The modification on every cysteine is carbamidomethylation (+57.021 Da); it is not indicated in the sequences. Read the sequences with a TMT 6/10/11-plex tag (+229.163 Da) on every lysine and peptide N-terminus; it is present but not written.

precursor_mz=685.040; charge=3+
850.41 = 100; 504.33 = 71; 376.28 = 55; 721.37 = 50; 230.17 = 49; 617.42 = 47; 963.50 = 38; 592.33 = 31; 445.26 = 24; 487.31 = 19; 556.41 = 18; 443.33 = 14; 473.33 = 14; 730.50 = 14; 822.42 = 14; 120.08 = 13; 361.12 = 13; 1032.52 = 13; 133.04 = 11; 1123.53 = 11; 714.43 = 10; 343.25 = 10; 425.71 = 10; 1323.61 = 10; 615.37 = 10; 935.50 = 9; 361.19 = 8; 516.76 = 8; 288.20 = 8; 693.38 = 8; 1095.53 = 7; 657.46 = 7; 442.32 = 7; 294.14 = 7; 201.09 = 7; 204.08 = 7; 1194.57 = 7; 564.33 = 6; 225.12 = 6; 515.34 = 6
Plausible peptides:
- SQFEELCAELLQK [99%]
PTMs: only the fixed ones | Explained intensity: 79% | Protein: Heat shock protein 105 kDa (Hsph1, Q66HA8) | Order taken from the database: S1-Q2
Fragment assignments: 850.41 b5, 504.33 y2, 376.28 y1, 721.37 b4, 230.17 intact tag, 617.42 y3, 963.50 b6, 592.33 b3, 445.26 b2, 487.31 y2-17, 730.50 y4, 822.42 a5, 120.08 imm. F, 361.12 internal CAE, 133.04 imm. C(cam), 1123.53 b7, 1323.61 b9, 935.50 a6, 693.38 a4, 1095.53 a7, 201.09 internal AE, 1194.57 b8, 564.33 a3

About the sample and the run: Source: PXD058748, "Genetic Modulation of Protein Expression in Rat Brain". Sample origin: Rattus norvegicus. Sample details: material: whole brain. Proteins were subjected to digestion with trypsin. Mass spectrometer: Orbitrap Fusion. Fragmentation method: HCD.